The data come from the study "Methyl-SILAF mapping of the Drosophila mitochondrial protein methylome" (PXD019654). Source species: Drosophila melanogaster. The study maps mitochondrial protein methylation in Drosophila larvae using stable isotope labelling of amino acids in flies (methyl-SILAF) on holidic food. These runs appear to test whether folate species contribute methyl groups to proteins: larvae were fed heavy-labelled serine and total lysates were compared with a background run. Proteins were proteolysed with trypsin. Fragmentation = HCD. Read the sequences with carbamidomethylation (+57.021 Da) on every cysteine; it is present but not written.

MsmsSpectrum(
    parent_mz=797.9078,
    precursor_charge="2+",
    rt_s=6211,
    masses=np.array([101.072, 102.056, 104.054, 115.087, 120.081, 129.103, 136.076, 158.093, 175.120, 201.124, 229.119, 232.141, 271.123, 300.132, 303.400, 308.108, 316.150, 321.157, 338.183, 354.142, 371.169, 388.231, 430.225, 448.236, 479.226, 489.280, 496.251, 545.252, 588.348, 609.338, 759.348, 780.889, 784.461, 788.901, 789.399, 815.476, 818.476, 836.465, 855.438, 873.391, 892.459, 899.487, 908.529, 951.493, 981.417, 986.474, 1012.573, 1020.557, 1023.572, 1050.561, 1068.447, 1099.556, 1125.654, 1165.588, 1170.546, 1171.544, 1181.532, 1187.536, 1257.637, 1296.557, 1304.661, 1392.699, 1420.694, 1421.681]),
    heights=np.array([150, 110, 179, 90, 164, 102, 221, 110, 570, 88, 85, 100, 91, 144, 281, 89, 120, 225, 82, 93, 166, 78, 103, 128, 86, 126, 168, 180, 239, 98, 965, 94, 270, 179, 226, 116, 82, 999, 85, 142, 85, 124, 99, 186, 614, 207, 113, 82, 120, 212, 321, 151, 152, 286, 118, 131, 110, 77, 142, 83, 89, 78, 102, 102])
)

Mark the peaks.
{"836.47": "y7", "759.35": "b7", "175.12": "y1", "1165.59": "y10", "789.40": "p-NH3²⁺", "321.16": "y2-NH3", "136.08": "imm Y", "1050.56": "y9", "986.47": "b9", "951.49": "y8", "545.25": "b5", "104.05": "imm M", "788.90": "p-H2O²⁺", "496.25": "y4", "371.17": "b7-H2O²⁺", "1099.56": "b10", "1257.64": "b12", "873.39": "b8", "158.09": "y1-NH3", "430.23": "b4", "1420.69": "b13", "609.34": "y5", "115.09": "a2", "1304.66": "y11-NH3", "201.12": "internal IS", "479.23": "y4-NH3", "338.18": "y2", "1392.70": "a13"}

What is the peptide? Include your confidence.
AAMRDVDNIISAYR, 99%

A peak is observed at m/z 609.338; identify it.
What appears at m/z 609.338 is y5, namely the last 5 residues (ISAYR), charge 1+.

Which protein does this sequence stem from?
Pyruvate dehydrogenase E1 component subunit alpha (Pdha1, Q7KVX1), residues 154 to 167 (shared; other genes: 1).